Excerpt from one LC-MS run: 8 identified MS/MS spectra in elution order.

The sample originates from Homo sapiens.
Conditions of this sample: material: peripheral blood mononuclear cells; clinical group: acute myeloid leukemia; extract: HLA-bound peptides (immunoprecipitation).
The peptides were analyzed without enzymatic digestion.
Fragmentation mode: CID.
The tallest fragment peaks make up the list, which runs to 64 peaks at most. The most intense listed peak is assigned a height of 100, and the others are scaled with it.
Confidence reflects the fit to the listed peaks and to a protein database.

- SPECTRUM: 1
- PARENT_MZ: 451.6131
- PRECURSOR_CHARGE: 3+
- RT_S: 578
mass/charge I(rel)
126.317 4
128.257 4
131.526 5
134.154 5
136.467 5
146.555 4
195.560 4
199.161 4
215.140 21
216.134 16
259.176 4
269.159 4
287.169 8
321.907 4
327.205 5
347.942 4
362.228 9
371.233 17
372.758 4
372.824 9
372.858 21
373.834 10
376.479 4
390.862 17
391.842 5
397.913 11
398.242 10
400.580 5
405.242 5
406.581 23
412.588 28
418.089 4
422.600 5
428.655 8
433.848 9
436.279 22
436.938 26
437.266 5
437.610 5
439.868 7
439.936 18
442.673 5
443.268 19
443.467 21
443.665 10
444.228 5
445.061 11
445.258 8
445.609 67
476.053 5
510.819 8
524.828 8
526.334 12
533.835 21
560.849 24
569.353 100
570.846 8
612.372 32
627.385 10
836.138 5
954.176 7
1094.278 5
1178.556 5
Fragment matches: 215.14 y2, 612.37 y6, 533.84 y10^2, 569.35 y11^2, 422.60 y12^3, 216.13 b2, 287.17 b3, 371.23 b7^2, 524.83 y10-H2O^2, 269.16 b3-H2O, 362.23 b7-H2O^2, 510.82 b10-NH3^2, 560.85 b11-H2O^2, 259.18 a3, 445.61 p-H2O^3, 327.21 internal-PTK, 398.24 internal-KAPT
Ranking: {"SKAPTKKPKATPV": 0.90}
Molecular formula: C61H109N17O17 | Monoisotopic mass: 1351.8187 Da | Protein: Histone H1.0 (H1-0, P07305) | Residues: 131-143 | Taxon: Homo sapiens | Residues whose order the peaks leave open: P4-K7, P8-T11, P12-V13

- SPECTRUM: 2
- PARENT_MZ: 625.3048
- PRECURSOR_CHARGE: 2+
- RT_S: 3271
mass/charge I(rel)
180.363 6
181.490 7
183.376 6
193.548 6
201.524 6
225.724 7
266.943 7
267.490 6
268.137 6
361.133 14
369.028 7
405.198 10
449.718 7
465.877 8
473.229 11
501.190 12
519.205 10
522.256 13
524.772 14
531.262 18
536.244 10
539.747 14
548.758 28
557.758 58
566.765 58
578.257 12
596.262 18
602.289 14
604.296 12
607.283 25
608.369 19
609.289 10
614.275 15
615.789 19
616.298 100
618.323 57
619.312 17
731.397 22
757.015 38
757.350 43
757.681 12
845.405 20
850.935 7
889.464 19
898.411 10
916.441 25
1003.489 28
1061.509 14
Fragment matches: 405.20 y4, 618.32 y6, 731.40 y7, 889.46 y9, 1061.51 y11, 531.26 y11^2, 361.13 b4, 519.21 b6, 845.41 b9, 916.44 b10, 1003.49 b11, 566.77 b12^2, 522.26 y11-H2O^2, 501.19 b6-H2O, 614.28 b7-H2O, 449.72 b10-H2O^2, 557.76 b12-H2O^2, 616.30 p-H2O^2
Ranking: {"STGDGTLGRASEV": 0.99}
Molecular formula: C49H84N16O22 | Monoisotopic mass: 1248.5946 Da | Protein: Leucine-rich repeat flightless-interacting protein 1 (LRRFIP1, Q32MZ4) | Residues: 290-302 | Taxon: Homo sapiens | Residues whose order the peaks leave open: S1-T2, G3-D4, G5-T6, G8-R9

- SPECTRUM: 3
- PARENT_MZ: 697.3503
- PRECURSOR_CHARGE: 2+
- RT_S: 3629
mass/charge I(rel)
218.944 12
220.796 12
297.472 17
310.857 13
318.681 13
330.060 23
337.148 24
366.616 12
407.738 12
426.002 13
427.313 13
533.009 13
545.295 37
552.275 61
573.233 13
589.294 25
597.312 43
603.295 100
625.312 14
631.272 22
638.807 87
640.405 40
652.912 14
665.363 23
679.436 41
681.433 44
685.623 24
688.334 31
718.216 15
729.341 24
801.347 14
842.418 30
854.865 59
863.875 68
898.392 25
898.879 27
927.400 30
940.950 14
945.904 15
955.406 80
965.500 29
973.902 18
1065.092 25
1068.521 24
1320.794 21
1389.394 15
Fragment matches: 552.28 y5, 665.36 y6, 965.50 y9, 597.31 y11^2, 729.34 b7, 842.42 b8, 1068.52 b10, 603.30 b11^2, 638.81 b12^2
Ranking: {"AEVEGKDLPEHAV": 0.99}
Molecular formula: C60H96N16O22 | Monoisotopic mass: 1392.6885 Da | Protein: Heterogeneous nuclear ribonucleoprotein U (HNRNPU, Q00839) | Residues: 621-633 | Taxon: Homo sapiens | Residues whose order the peaks leave open: A1-E2, V3-E4, G5-D7, P9-E10

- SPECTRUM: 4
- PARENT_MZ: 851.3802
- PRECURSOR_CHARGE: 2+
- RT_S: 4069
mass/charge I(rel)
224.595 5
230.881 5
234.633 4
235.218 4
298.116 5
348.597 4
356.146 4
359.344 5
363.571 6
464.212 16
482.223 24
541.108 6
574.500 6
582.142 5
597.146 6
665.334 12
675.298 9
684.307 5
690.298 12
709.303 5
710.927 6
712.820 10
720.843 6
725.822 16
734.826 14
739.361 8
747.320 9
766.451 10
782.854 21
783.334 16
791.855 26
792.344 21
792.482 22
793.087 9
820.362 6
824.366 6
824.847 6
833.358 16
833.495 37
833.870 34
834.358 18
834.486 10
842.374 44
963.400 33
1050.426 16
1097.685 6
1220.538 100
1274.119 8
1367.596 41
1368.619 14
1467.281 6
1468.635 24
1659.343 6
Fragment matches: 482.22 y4, 739.36 y7, 690.30 b6, 747.32 b7, 834.36 b8, 963.40 b9, 1050.43 b10, 1220.54 b12, 1367.60 b13, 684.31 b13^2, 1468.64 b14, 734.83 b14^2, 791.86 b15^2, 464.21 y4-H2O, 675.30 b13-H2O^2, 725.82 b14-H2O^2, 782.85 b15-H2O^2, 783.33 b15-NH3^2, 842.37 p-H2O^2
Ranking: {"SETESRGSESGIFTNT": 0.99}
Molecular formula: C68H108N20O31 | Monoisotopic mass: 1700.7489 Da | Protein: Fibrinogen alpha chain (FGA, P02671) | Residues: 542-557 | Taxon: Homo sapiens | Residues whose order the peaks leave open: S1-R6, G11-I12

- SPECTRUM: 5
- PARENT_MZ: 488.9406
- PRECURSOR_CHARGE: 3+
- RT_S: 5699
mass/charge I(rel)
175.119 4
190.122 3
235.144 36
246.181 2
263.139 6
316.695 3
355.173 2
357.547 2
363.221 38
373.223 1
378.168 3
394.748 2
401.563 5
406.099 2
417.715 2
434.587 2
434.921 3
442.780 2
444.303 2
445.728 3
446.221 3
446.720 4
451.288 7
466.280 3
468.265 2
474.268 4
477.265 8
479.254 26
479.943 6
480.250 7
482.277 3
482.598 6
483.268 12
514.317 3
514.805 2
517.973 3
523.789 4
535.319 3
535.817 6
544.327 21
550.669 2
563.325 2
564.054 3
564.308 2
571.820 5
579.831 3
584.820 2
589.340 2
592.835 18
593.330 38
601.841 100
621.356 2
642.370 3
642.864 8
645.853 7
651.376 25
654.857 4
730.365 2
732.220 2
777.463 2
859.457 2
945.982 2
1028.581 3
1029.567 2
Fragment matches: 175.12 y1, 444.30 y3, 316.70 y5^2, 394.75 y6^2, 451.29 y7^2, 544.33 y8^2, 363.22 y8^3, 601.84 y9^2, 401.56 y9^3, 651.38 y10^2, 434.59 y10^3, 263.14 b2, 378.17 b3, 645.85 b10^2, 442.78 y7-NH3^2, 535.32 y8-H2O^2, 535.82 y8-NH3^2, 592.84 y9-H2O^2, 593.33 y9-NH3^2, 642.37 y10-H2O^2, 642.86 y10-NH3^2, 235.14 a2, 483.27 p-NH3^3
Ranking: {"YVDWIRSTLRR": 0.99}
Molecular formula: C66H105N21O17 | Monoisotopic mass: 1463.7997 Da | Protein: Myeloblastin (PRTN3, P24158) | Residues: 239-249 | Taxon: Homo sapiens | Residues whose order the peaks leave open: S7-T8, L9-R10

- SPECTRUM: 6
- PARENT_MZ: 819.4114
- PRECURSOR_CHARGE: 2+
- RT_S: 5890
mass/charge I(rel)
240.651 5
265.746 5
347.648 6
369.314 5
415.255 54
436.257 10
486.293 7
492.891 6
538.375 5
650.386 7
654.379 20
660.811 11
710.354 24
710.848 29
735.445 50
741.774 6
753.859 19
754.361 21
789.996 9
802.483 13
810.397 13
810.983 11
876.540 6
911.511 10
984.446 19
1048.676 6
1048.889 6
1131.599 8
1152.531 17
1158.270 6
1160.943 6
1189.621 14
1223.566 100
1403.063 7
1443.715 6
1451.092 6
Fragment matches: 415.26 y4, 486.29 y5, 654.38 y7, 911.51 y9, 1131.60 y11, 984.45 b9, 1152.53 b11, 1223.57 b12, 660.81 b13^2, 710.35 b14^2, 753.86 b15^2, 710.85 y14-H2O^2, 810.40 p-H2O^2, 436.26 internal-PAAPV, 754.36 b15^2 13C
Ranking: {"AQSYGGYKEPAAPVSI": 0.99}
Molecular formula: C74H112N18O24 | Monoisotopic mass: 1636.8097 Da | Protein: LIM and SH3 domain protein 1 (LASP1, Q14847) | Residues: 180-195 | Taxon: Homo sapiens | Residues whose order the peaks leave open: A1-G5, G6-Y7, K8-E9, P10-A11

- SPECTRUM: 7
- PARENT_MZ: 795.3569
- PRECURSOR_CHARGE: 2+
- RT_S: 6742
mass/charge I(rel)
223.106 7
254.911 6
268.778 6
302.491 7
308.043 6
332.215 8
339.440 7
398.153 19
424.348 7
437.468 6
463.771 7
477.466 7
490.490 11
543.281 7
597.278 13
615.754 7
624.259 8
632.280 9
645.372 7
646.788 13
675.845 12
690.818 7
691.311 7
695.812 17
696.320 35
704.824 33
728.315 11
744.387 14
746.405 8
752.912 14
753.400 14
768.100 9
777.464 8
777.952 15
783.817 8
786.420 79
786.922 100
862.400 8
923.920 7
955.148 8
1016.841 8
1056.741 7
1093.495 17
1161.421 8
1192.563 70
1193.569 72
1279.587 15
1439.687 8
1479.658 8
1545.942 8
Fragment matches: 398.15 y3, 862.40 y7, 728.32 b7, 1093.50 b10, 1192.56 b11, 1279.59 b12, 704.82 b13^2, 695.81 b13-H2O^2, 696.32 b13-NH3^2, 1193.57 b11 13C
Ranking: {"GEAENNIHDLVSEY": 0.90}
Molecular formula: C67H100N18O27 | Monoisotopic mass: 1588.7005 Da | Protein: Tubulin beta-1 chain (TUBB1, Q9H4B7) | Residues: 409-422 | Taxon: Homo sapiens | Residues whose order the peaks leave open: G1-I7, H8-L10

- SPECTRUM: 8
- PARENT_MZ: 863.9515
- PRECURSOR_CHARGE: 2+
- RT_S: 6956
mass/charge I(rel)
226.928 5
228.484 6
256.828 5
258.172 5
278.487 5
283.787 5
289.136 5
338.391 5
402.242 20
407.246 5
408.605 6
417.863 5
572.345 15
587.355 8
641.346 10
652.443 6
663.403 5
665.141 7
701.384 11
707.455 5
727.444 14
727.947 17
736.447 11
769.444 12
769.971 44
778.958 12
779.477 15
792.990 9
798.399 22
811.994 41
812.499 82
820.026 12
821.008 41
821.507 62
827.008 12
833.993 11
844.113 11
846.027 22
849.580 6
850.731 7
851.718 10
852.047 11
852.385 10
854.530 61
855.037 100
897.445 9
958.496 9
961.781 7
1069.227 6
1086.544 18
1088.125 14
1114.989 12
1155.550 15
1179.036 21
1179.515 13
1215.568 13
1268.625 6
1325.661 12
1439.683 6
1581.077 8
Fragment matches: 402.24 y3, 572.35 y5, 701.38 y6, 958.50 y8, 1086.54 y9, 1215.57 y10, 641.35 b6, 897.45 b8, 1155.55 b10, 1325.66 b12, 1439.68 b13, 798.40 b14^2
Ranking: {"VLDALEQQEEGINRL": 0.90}
Molecular formula: C73H123N21O27 | Monoisotopic mass: 1725.8897 Da | Protein: PRA1 family protein 3 (ARL6IP5, O75915) | Residues: 165-179 | Taxon: Homo sapiens | Residues whose order the peaks leave open: V1-L5, G11-I12